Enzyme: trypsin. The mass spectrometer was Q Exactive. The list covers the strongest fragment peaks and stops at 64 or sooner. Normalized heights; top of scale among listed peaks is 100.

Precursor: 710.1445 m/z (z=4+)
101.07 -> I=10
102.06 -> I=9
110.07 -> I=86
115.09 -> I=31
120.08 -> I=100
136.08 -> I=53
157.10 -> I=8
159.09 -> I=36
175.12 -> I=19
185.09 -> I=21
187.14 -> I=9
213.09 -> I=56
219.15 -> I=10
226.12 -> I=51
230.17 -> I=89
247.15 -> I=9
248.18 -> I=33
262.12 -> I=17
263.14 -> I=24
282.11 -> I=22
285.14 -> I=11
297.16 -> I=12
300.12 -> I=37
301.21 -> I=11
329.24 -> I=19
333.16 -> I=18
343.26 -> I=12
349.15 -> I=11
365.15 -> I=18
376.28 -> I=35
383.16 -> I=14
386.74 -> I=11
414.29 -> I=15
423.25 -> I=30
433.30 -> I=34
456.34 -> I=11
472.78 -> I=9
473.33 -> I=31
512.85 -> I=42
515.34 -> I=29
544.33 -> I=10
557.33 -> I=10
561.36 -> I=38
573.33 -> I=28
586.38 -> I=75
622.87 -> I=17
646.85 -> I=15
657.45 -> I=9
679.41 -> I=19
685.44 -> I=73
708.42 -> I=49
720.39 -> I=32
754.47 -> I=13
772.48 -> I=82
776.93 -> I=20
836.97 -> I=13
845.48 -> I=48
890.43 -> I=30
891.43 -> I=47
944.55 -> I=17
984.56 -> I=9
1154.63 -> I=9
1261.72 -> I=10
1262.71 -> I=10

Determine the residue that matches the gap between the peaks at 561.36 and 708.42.
The gap amounts to 147.06; the matching residue is phenylalanine (F) at residue mass 147.07.

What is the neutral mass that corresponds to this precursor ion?
The value is 2836.549 Da, the product of (m/z − 1.00728) and 4.

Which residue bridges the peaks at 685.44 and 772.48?
The step is 87.04; serine (S) has residue mass 87.03 and matches it.

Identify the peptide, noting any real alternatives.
{"[TMT6plex]-ALTAVSPDSTLLFNAYVHFQGK[TMT6plex]": "very strong"}

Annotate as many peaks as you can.
101.07 is imm Q, 110.07 is imm H, 120.08 is imm F, 136.08 is imm Y, 157.10 is int SP-CO, 185.09 is int SP, 213.09 is int PD, 230.17 is whole tag, 262.12 is int FN, 263.14 is int YV, 282.11 is int SPD-H2O, 285.14 is int HF, 300.12 is int SPD, 301.21 is b1, 333.16 is int FNA, 349.15 is int NAY, 376.28 is y1, 414.29 is b2, 423.25 is y5^2, 433.30 is y2, 472.78 is y6^2, 515.34 is b3, 544.33 is y3-NH3, 561.36 is y3, 586.38 is b4, 646.85 is y9^2, 657.45 is a5, 685.44 is b5, 708.42 is y4, 720.39 is y10^2, 754.47 is b6-H2O, 772.48 is b6, 776.93 is y11^2, 845.48 is y5, 944.55 is y6, 984.56 is b8, 1154.63 is b10-H2O

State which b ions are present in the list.
b1, b2, b3, b4, b5, b6 and b8.

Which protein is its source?
Angiotensinogen (AGT, P01017), residues 257 to 278; the same sequence is also encoded elsewhere (other genes: 1).

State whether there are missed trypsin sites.
No site was missed.